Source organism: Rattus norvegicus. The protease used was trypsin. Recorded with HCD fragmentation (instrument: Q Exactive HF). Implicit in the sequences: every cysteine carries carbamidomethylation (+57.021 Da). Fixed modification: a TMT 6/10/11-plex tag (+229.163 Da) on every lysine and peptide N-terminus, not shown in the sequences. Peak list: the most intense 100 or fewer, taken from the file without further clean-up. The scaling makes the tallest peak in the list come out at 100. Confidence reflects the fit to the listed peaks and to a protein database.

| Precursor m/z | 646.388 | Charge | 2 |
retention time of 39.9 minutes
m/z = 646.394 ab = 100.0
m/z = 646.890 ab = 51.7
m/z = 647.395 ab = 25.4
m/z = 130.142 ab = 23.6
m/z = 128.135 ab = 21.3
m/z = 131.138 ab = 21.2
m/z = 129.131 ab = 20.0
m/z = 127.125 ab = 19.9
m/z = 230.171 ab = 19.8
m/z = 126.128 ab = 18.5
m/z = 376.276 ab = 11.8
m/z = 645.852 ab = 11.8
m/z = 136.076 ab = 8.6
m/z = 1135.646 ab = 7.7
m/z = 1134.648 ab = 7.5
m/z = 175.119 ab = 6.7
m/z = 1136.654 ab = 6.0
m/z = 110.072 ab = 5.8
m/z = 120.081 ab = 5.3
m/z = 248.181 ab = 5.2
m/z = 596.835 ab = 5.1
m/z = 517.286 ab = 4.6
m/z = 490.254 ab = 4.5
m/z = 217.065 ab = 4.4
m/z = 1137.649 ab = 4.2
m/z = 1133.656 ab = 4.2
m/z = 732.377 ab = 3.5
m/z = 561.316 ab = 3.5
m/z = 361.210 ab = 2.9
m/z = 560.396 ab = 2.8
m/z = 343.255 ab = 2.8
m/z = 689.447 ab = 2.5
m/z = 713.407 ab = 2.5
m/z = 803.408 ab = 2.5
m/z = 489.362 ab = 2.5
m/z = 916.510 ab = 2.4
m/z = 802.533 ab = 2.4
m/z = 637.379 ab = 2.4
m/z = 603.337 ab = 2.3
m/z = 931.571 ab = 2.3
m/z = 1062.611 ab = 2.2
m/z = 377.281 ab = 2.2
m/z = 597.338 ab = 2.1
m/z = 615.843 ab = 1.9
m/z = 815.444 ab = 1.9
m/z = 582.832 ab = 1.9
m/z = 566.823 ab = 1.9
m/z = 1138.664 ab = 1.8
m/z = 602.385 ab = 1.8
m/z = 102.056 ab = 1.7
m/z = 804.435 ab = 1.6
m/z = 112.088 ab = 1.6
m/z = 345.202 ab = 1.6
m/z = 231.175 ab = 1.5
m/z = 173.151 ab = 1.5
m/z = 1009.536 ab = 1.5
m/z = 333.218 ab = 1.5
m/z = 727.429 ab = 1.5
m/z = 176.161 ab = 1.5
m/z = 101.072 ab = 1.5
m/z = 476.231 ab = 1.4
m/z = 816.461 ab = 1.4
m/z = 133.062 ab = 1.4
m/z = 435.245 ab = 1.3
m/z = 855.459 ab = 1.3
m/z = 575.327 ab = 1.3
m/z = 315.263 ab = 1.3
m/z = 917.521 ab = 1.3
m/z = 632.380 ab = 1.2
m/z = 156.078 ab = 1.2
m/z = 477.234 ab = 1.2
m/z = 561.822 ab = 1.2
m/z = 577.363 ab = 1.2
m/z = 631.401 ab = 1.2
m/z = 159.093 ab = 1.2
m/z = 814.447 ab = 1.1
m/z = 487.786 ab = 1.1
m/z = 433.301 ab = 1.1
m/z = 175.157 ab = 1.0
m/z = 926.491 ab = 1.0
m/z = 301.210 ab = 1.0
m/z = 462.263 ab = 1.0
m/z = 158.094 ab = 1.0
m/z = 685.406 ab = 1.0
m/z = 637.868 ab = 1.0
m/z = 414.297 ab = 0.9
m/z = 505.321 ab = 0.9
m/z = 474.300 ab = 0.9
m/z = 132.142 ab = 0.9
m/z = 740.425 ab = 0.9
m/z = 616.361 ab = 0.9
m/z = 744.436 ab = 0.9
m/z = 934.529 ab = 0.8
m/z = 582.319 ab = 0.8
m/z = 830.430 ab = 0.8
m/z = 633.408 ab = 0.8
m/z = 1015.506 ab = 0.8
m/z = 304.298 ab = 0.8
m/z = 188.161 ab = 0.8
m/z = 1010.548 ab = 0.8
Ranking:
1) MEIEAIK (very strong, 99%)
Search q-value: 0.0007; Precursor neutral mass: 1290.761 Da
Fragment annotation: 646.394 = prec^2+ | 646.890 = prec^2+ isotope | 647.395 = prec^2+ 2nd isotope | 130.142 = reporter ion | 128.135 = reporter ion | 131.138 = reporter ion | 129.131 = reporter ion | 127.125 = reporter ion | 230.171 = cleaved tag | 126.128 = reporter ion | 376.276 = y(1) | 490.254 = b(2) | 732.377 = b(4) | 361.210 = b(1) | 560.396 = y(3) | 689.447 = y(4) | 803.408 = b(5) | 489.362 = y(2) | 916.510 = b(6) | 802.533 = y(5) | 637.379 = prec-H2O^2+ | 603.337 = b(3) | 931.571 = y(6) | 377.281 = y(1) isotope | 102.056 = immonium E | 231.175 = cleaved tag isotope | 333.218 = a(1) | 917.521 = b(6) isotope | 462.263 = a(2) | 637.868 = prec-NH3^2+ | 132.142 = reporter ion isotope